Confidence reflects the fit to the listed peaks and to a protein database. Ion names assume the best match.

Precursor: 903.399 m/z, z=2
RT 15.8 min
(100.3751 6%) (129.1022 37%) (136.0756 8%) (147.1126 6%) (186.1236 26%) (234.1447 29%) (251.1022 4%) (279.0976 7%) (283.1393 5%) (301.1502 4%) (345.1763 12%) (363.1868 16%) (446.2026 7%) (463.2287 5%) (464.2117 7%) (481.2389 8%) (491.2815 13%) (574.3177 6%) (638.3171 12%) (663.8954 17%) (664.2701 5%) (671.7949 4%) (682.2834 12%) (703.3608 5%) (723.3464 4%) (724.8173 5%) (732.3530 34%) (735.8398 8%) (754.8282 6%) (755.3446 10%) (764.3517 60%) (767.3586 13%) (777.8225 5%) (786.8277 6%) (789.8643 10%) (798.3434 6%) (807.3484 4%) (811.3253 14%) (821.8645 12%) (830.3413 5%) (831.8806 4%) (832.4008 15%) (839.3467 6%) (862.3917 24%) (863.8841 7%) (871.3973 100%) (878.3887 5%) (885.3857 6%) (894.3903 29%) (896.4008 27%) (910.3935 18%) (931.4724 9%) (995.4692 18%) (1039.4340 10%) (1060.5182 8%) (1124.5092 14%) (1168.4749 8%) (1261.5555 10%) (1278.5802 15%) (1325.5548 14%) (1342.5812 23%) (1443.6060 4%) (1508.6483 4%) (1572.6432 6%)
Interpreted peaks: 147.1126 = y1 | 234.1447 = y2 | 363.1868 = y3 | 491.2815 = y4 | 638.3171 = y5 | 767.3586 = y6 | 896.4008 = y7 | 995.4692 = y8 | 1124.5092 = y9 | 1342.5812 = y10 | 671.7949 = y10^2+ | 735.8398 = y11^2+ | 764.3517 = y12^2+ | 821.8645 = y13^2+ | 279.0976 = b2 | 464.2117 = b4 | 682.2834 = b5 | 811.3253 = b6 | 910.3935 = b7 | 1039.4340 = b8 | 1168.4749 = b9 | 1443.6060 = b11 | 1572.6432 = b12 | 786.8277 = b12^2+ | 830.3413 = b13^2+ | 129.1022 = y1-18 | 345.1763 = y3-18 | 574.3177 = y5-64 | 703.3608 = y6-64 | 832.4008 = y7-64 | 878.3887 = y7-18 | 931.4724 = y8-64 | 1060.5182 = y9-64 | 1278.5802 = y10-64 | 1325.5548 = y10-17 | 732.3530 = y12-64^2+ | 755.3446 = y12-18^2+ | 789.8643 = y13-64^2+ | 446.2026 = b4-18 | 664.2701 = b5-18 | 1508.6483 = b12-64 | 777.8225 = b12-18^2+ | 251.1022 = a2 | 871.3973 = precursor-64^2+ | 894.3903 = precursor-18^2+ | 186.1236 = int. GK | 301.1502 = int. DGK | 136.0756 = immonium Y
Interpretation: YDGKW[Dioxidation]EVEEM[Oxidation]KESK [0.90]
Formula: C77H116N18O30S; Backbone bonds with an ion: 13 of 13; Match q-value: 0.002; Protein: Calnexin (CANX, P27824); Position in protein: 100-113; Species: Homo sapiens; Residues the ladder does not order: none

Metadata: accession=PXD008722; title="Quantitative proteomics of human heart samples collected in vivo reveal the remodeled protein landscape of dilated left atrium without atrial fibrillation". The sample was prepared from Homo sapiens. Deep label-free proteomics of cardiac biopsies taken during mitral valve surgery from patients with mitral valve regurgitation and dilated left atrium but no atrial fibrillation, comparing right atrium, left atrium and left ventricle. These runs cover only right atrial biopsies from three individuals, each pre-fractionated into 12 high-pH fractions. Recorded for this sample: material: right atrium biopsy; clinical group: mitral valve regurgitation; fraction: 6. Proteins were proteolysed with trypsin. Instrument: Q Exactive; fragmentation: HCD.